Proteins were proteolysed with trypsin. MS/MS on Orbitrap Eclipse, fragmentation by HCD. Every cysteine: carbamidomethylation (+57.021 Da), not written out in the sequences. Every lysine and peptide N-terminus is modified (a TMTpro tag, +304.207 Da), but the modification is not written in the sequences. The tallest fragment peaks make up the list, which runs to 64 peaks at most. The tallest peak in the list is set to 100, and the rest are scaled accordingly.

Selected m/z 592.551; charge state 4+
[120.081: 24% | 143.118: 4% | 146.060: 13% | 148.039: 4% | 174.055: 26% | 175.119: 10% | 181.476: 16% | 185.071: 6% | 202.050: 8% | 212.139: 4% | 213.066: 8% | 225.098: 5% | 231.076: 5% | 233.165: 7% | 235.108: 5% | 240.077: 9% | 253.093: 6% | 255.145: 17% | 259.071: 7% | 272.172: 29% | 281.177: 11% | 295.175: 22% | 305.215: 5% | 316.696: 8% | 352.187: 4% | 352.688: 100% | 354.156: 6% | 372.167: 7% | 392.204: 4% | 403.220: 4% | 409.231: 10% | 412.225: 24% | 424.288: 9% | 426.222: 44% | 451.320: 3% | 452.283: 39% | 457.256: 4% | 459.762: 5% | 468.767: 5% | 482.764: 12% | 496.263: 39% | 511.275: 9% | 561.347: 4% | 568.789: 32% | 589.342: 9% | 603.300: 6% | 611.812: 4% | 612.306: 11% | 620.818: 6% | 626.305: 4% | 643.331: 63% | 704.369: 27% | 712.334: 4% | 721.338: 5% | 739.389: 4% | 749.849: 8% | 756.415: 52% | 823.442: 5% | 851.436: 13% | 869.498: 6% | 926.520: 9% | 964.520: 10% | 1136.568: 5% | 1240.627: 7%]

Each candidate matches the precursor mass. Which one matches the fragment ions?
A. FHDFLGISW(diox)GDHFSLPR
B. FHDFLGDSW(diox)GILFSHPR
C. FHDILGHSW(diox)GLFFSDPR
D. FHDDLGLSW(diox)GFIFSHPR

Answer: B (FHDFLGDSW(diox)GILFSHPR). Compare the matched b and y ions: 13 for A, 23 for B, 8 for C and 11 for D.

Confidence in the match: fairly high, 90%
Ions assigned:
120.08  Imm-F
175.12  y1
225.10  internal SH
235.11  internal FS
253.09  internal HD
255.15  y2-NH3
272.17  y2
295.18  b2 2+
305.22  intact tag
352.69  b3 2+
354.16  internal FSH-H2O
372.17  internal FSH
392.20  y3-NH3
409.23  y3
424.29  a1
426.22  b4 2+
452.28  b1
482.76  b5 2+
496.26  y4
511.28  b6 2+
561.35  a2
568.79  b7 2+
589.34  b2
603.30  b8-H2O 2+
612.31  b8 2+
626.31  y5-NH3
643.33  y5
704.37  b3
712.33  b9-H2O 2+
721.34  b9 2+
739.39  y6-NH3
749.85  b10 2+
756.42  y6
823.44  a4
851.44  b4
869.50  y7
926.52  y8
964.52  b5
1136.57  b7